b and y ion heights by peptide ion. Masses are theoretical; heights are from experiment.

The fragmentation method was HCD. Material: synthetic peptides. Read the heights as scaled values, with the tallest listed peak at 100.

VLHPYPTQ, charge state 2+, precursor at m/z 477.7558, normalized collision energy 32
	m/z 808.435, rel 10, annotation b7
	m/z 610.335, rel 56, annotation b5
	m/z 447.271, rel 6, annotation b4
	m/z 350.219, rel 100, annotation b3
	m/z 345.177, rel 17, annotation y3
	m/z 305.671, rel 3, annotation b5²⁺
	m/z 248.124, rel 18, annotation y2
	m/z 213.160, rel 4, annotation b2
	m/z 147.076, rel 81, annotation y1

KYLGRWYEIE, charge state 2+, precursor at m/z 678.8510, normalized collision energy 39
	m/z 1228.600, rel 71, annotation y9
	m/z 1096.557, rel 55, annotation b8
	m/z 1065.536, rel 100, annotation y8
	m/z 967.515, rel 13, annotation b7
	m/z 952.452, rel 47, annotation y7
	m/z 895.431, rel 5, annotation y6
	m/z 804.452, rel 5, annotation b6
	m/z 618.372, rel 16, annotation b5
	m/z 548.782, rel 13, annotation b8²⁺
	m/z 462.271, rel 5, annotation b4
	m/z 405.250, rel 8, annotation b3
	m/z 292.166, rel 13, annotation b2
	m/z 261.145, rel 29, annotation y2
	m/z 148.060, rel 55, annotation y1

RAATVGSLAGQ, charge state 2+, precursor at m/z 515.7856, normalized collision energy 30
	m/z 884.495, rel 28, annotation b10
	m/z 827.473, rel 50, annotation b9
	m/z 756.436, rel 29, annotation b8
	m/z 643.352, rel 17, annotation b7
	m/z 631.341, rel 2, annotation y7
	m/z 556.320, rel 6, annotation b6
	m/z 499.299, rel 9, annotation b5
	m/z 475.251, rel 2, annotation y5
	m/z 414.240, rel 4, annotation b9²⁺
	m/z 400.230, rel 4, annotation b4
	m/z 388.219, rel 3, annotation y4
	m/z 378.722, rel 5, annotation b8²⁺
	m/z 322.180, rel 3, annotation b7²⁺
	m/z 299.183, rel 1, annotation b3
	m/z 275.135, rel 12, annotation y3
	m/z 204.098, rel 44, annotation y2
	m/z 147.076, rel 100, annotation y1

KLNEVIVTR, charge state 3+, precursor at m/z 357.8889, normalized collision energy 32
	m/z 587.388, rel 2, annotation y5
	m/z 584.340, rel 11, annotation b5
	m/z 488.319, rel 69, annotation y4
	m/z 485.272, rel 28, annotation b4
	m/z 375.235, rel 100, annotation y3
	m/z 356.229, rel 10, annotation b3
	m/z 276.167, rel 33, annotation y2
	m/z 242.186, rel 3, annotation b2
	m/z 175.119, rel 61, annotation y1